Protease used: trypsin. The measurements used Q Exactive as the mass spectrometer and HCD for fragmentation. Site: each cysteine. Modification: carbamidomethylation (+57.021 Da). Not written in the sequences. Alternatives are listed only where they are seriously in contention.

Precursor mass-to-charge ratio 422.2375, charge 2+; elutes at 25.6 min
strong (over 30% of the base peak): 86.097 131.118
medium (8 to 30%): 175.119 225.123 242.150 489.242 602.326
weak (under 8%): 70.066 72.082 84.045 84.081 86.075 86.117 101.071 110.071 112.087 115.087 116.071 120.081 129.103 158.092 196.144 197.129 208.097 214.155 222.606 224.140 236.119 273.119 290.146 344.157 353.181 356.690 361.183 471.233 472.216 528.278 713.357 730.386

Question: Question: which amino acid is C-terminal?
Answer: Arginine, written R.

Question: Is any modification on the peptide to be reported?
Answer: The answer is no.

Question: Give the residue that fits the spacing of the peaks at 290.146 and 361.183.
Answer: A gap of 71.037 fits alanine (A), residue mass 71.037.

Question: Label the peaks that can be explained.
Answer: 175.119 [y1], 290.146 [y2], 361.183 [y3], 489.242 [y4], 602.326 [y5], 730.386 [y6], 242.150 [b2], 158.092 [y1-NH3], 273.119 [y2-NH3], 344.157 [y3-NH3], 471.233 [y4-H2O], 472.216 [y4-NH3], 236.119 [y4-H2O++], 713.357 [y6-NH3], 356.690 [y6-H2O++], 224.140 [b2-H2O], 225.123 [b2-NH3], 214.155 [a2], 84.045 [imm(Q-NH3)], 86.097 [imm(L/I)], 101.071 [imm(Q)], 112.087 [imm(R-NH3)]

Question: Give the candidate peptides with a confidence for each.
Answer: LQLQADR (confidence 0.99)

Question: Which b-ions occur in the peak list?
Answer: b2.

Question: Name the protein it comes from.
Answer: DNA repair protein RAD50 (RAD50, Q92878), residues 353 to 359.

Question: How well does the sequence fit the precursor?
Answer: The deviation from the calculated m/z of 422.2378 is -0.7 ppm.